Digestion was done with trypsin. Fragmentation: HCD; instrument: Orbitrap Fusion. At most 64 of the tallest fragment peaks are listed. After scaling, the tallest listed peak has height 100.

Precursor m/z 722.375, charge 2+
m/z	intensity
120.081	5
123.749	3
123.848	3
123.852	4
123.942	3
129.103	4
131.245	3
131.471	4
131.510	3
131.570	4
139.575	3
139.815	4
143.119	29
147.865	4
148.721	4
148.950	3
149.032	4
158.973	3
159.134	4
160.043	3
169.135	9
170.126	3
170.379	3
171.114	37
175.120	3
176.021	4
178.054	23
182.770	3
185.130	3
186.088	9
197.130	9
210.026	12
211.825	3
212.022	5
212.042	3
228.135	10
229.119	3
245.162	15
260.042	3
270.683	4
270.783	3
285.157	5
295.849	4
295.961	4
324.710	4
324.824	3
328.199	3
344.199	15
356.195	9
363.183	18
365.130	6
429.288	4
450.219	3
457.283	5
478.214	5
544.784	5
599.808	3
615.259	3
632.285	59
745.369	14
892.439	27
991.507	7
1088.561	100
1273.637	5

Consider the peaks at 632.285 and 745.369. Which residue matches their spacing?
The observed gap, 113.084, agrees with the residue mass of leucine or isoleucine (L/I), 113.084.

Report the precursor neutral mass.
1442.735 Da; that is (m/z − 1.00728) times 2.

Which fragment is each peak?
  175.120 y1 +R
  363.183 y3 +MG
  478.214 y4 +D
  632.285 y6 +PG
  745.369 y7 +I
  892.439 y8 +F
  991.507 y9 +V
  1088.561 y10 +P
  544.784 y10 2+
  1273.637 y12 +GQ
  171.114 b2 +AV
  228.135 b3 +G
  356.195 b4 +Q
  615.259 y6-NH3
  599.808 y11-H2O 2+
  143.119 a2
  328.199 a4
  169.135 internal PV-CO
  186.088 internal GQ
  197.130 internal PV
  285.157 internal VGQ
  344.199 internal PVF
  457.283 internal PVFI
  120.081 Imm-F

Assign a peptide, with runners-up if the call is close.
AVGQPVFIPGDMGR
Estimated probability: 0.99

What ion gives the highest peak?
Peak m/z 1088.561 -> y10: the last 10 residues (PVFIPGDMGR), charge 1+.